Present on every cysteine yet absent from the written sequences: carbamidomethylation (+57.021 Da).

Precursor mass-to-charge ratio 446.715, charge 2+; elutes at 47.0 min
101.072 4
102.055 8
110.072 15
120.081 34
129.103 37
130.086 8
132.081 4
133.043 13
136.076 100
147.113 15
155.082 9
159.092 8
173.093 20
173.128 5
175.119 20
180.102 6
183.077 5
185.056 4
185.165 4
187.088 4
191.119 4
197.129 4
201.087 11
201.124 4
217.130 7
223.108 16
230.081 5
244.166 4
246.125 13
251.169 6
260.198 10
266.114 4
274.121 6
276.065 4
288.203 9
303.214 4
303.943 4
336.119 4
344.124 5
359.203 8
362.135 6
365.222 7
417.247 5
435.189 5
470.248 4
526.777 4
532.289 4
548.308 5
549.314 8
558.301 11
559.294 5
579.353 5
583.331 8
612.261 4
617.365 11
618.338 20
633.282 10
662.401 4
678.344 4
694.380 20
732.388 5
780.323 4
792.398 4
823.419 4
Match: CDSLELR 70%; alternatively SLCDELR 15%
More than one sequence is compatible with the scan.
Fragment matches for the leading candidate:
102.055,imm E
133.043,a1
175.119,y1
276.065,b2
288.203,y2
417.247,y3
617.365,y5
732.388,y6

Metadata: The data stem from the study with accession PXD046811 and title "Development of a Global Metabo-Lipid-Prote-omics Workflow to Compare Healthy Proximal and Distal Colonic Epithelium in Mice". Source organism: Mus musculus. The peptides come from proteins digested with trypsin. Acquired on Q Exactive HF-X with HCD.